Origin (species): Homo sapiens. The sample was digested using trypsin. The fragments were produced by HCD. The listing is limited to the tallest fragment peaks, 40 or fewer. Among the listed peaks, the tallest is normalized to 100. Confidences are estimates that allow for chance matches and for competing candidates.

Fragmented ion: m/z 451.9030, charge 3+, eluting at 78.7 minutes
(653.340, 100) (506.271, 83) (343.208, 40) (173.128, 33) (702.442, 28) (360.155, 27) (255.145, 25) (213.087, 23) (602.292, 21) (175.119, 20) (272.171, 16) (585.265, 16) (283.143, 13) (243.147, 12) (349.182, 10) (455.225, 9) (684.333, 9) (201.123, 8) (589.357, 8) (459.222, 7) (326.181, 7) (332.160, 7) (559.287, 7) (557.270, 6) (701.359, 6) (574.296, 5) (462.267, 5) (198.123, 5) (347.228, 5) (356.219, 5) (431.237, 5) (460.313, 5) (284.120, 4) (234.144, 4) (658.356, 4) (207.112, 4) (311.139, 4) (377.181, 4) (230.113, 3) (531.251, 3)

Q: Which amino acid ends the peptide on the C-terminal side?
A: R (arginine).

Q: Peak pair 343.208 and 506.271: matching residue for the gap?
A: gap=163.063; residue=tyrosine (Y); residue mass=163.063

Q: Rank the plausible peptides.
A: [Carbamyl]-KAPDFVFYAPR
Confidence in the match: 99%

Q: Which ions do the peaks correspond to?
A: 175.119 y1, 213.087 internal PD, 243.147 b2, 255.145 y2-NH3, 272.171 y2, 283.143 internal FY-CO, 311.139 internal FY, 326.181 y3-NH3, 332.160 internal YAP, 343.208 y3, 360.155 internal PDF, 455.225 b4, 459.222 internal PDFV, 506.271 y4, 574.296 a5, 585.265 b5-NH3, 602.292 b5, 653.340 y5, 684.333 b6-NH3, 701.359 b6